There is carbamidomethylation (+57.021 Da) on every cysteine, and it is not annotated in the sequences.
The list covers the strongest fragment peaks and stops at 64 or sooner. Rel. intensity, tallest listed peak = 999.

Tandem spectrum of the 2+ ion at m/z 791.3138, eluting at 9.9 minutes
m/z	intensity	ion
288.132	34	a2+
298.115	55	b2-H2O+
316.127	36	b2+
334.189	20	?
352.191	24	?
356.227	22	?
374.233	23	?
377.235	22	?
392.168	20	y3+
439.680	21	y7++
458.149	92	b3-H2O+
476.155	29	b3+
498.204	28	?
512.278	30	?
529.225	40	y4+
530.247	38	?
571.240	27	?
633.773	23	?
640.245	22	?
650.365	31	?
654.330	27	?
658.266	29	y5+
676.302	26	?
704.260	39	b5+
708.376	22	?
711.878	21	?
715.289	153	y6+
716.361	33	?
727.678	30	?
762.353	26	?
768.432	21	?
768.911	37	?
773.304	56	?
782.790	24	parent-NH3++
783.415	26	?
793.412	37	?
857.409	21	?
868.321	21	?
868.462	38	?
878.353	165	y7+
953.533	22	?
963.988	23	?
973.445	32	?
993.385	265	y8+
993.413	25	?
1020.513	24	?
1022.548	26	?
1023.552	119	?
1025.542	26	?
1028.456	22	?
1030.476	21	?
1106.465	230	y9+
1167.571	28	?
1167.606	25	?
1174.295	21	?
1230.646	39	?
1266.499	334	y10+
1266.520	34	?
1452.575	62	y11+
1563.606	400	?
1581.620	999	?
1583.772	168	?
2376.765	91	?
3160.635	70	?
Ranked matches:
* EWCLDYGEHGCR	0.99
Formula: C66H92N20O22S2 | Theoretical neutral mass: 1580.6136 Da | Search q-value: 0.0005 | Neutral mass: 1580.613 Da | Peptide ends: one end was not made by the enzyme

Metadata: Sample: Mus musculus. Sample details: material: sperm; genotype: wild type; extract: urea lysate, trypsin digest. Digestion of the proteins employed trypsin. The spectra were recorded on timsTOF Pro.